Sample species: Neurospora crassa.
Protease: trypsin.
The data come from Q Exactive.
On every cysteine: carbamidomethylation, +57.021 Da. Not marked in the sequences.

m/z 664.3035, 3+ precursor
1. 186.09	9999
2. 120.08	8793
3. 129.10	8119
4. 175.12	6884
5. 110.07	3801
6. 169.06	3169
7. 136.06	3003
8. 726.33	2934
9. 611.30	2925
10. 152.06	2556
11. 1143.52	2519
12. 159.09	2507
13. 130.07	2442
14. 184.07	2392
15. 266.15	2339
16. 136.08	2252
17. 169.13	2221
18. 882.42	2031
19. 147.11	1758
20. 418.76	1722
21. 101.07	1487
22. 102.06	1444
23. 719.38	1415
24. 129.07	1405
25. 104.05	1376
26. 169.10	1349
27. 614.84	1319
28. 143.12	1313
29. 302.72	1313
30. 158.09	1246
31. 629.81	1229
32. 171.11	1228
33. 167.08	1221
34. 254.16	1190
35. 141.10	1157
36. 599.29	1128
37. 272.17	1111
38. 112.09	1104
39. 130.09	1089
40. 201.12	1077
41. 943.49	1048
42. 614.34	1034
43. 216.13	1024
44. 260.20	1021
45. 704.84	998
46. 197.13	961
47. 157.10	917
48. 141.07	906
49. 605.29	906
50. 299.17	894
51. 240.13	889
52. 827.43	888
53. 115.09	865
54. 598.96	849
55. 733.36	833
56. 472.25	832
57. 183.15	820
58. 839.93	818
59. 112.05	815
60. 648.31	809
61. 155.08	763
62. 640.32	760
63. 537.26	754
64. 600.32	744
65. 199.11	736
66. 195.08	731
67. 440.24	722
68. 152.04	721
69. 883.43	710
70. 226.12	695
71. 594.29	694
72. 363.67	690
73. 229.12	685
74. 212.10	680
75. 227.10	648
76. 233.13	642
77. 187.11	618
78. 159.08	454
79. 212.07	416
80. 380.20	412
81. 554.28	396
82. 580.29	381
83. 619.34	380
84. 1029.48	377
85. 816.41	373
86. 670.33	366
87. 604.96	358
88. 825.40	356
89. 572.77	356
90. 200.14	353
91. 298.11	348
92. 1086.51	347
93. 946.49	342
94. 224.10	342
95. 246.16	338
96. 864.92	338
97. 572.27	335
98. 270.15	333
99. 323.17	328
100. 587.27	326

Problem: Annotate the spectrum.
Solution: b2 = 186.09 | F immonium = 120.08 | y1 = 175.12 | H immonium = 110.07 | b2-NH3 = 169.06 | y6 = 726.33 | y5 = 611.30 | y11 = 1143.52 | W immonium = 159.09 | y8 = 882.42 | Q immonium = 101.07 | a2 = 158.09 | R-NH3 immonium = 112.09 | y14-H3PO4^2 = 704.84 | b3 = 299.17 | y4-NH3 = 537.26 | y3 = 440.24 | y6^2 = 363.67 | y4 = 554.28 | y9 = 1029.48 | y13^2 = 670.33 | y7 = 825.40 | y10 = 1086.51 | y11^2 = 572.27

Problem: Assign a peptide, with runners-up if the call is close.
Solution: {"GQIWS(ph)PVGGFGVDGNQHR": "99%"}

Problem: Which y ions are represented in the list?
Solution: y1, y3, y4, y5, y6, y7, y8, y9, y10, y11 and y13.